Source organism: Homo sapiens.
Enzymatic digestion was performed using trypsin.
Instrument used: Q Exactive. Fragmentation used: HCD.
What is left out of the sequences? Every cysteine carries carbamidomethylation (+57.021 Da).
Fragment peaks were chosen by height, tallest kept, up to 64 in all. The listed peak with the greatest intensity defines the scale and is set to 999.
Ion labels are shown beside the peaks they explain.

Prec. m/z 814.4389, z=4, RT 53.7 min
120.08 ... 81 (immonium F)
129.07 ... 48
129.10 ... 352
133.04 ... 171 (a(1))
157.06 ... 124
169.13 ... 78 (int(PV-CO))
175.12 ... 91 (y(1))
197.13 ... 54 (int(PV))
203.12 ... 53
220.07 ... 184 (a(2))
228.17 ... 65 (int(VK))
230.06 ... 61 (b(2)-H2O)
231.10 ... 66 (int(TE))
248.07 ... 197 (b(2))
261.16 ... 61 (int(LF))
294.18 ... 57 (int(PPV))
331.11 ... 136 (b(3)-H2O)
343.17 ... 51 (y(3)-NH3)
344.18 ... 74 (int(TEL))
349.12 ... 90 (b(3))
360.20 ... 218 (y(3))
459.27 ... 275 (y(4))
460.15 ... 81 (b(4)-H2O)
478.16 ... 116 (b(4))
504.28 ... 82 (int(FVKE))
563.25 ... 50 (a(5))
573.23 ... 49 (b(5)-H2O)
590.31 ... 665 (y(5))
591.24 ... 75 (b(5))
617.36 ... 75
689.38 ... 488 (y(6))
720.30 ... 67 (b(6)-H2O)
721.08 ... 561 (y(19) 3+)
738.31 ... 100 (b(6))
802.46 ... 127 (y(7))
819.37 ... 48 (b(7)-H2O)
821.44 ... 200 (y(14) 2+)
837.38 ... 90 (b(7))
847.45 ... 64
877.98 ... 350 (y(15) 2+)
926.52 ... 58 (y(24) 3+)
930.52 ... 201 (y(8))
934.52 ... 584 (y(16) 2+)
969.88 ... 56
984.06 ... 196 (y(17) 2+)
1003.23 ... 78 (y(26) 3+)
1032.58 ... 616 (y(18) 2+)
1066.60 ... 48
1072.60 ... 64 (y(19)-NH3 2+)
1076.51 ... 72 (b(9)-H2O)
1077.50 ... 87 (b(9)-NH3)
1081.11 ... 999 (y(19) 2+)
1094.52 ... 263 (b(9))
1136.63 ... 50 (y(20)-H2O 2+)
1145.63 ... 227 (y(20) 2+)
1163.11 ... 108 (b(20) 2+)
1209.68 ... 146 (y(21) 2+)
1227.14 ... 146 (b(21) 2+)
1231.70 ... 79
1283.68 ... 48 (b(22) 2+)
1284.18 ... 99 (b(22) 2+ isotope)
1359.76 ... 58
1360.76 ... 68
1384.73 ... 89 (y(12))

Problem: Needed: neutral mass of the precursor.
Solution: The expression (m/z − 1.00728) × 4 evaluates to 3253.726 Da.

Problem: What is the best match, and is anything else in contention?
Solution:
#1 CSTELFVKEPPVLITRPLEDQLVMVGQR - 0.99

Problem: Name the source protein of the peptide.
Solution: Myosin-binding protein C, cardiac-type (MYBPC3, Q14896), residues 443 to 470.